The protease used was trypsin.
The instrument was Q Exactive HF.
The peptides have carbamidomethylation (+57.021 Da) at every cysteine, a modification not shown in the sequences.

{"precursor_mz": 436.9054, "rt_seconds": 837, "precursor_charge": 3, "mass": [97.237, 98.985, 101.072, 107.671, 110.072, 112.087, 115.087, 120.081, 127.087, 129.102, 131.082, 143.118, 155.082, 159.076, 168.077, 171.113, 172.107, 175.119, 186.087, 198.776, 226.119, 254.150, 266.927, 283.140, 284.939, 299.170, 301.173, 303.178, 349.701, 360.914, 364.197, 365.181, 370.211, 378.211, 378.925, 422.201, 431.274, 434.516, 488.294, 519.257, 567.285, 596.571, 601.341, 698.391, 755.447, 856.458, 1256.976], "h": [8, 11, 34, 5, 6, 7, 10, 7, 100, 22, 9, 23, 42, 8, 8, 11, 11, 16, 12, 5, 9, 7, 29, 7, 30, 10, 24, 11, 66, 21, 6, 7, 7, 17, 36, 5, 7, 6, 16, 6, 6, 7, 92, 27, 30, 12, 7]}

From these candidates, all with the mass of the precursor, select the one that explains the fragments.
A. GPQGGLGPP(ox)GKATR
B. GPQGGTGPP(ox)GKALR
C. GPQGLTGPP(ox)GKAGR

Option C, GPQGLTGPP(ox)GKAGR. Matching b and y ions: 4 for A, 3 for B and 12 for C.

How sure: 90%
Peaks accounted for: 127.09 a2; 601.34 y6; 349.70 y7++; 155.08 b2; 101.07 immonium Q; 698.39 y7; 301.17 y6++; 143.12 int GL-CO; 378.21 y8++; 488.29 y5; 175.12 y1; 856.46 y9; 186.09 int QG; 303.18 y3; 171.11 int GL; 299.17 int QGL; 131.08 int TG-CO; 226.12 int PQ; 159.08 int TG; 112.09 immonium R-NH3; 283.14 b3; 370.21 int P(ox)GKA; 431.27 y4